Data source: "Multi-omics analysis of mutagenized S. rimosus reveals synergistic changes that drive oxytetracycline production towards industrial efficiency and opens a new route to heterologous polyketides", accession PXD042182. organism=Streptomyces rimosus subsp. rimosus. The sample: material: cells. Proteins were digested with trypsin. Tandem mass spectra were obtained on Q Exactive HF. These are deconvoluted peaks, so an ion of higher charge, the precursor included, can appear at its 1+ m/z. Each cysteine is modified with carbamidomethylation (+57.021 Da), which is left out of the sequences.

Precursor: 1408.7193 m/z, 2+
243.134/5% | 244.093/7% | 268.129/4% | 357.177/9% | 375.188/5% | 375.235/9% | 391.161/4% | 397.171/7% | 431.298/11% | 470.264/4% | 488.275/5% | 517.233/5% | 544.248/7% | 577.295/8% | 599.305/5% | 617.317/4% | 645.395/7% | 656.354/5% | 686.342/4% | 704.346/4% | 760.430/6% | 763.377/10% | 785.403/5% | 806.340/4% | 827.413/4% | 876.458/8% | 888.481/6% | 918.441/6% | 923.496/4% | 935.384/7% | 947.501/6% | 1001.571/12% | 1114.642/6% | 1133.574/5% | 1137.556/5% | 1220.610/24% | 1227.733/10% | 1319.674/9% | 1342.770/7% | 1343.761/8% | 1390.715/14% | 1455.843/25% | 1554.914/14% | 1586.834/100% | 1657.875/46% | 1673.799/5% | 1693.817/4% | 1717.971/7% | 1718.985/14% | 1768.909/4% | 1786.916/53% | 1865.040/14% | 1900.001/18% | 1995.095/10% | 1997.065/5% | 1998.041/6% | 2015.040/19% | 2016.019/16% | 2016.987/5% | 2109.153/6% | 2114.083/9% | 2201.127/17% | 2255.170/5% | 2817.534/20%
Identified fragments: 1455.84 [y13+]; 1865.04 [y16+]; 1554.91 [y14+]; 1718.99 [y15+ M+1]; 1001.57 [y9+]; 431.30 [y4+]; 1227.73 [y11+]; 357.18 [int LQD]; 1717.97 [y15+]; 1342.77 [y12+]; 397.17 [b4-H2O+]; 645.40 [y6+]; 935.38 [b8-NH3+]; 544.25 [b5-H2O+]; 1114.64 [y10+]; 760.43 [y7+]; 888.48 [y8+]; 2255.17 [y19+]; 806.34 [b7-NH3+]; 470.26 [int LLQD]; 268.13 [b3-H2O+]; 391.16 [int FNE]
Best hit: EGVEFFNEFYVLDLLLQDVDGVKK
Match confidence: confident
Modifications: none; Theoretical neutral mass: 2815.4320 Da; Bonds covered: 13 of 23; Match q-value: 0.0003; Protein match: Succinate dehydrogenase flavoprotein subunit (sdhA2, A0ABY3Z053); Protein's organism: Streptomyces rimosus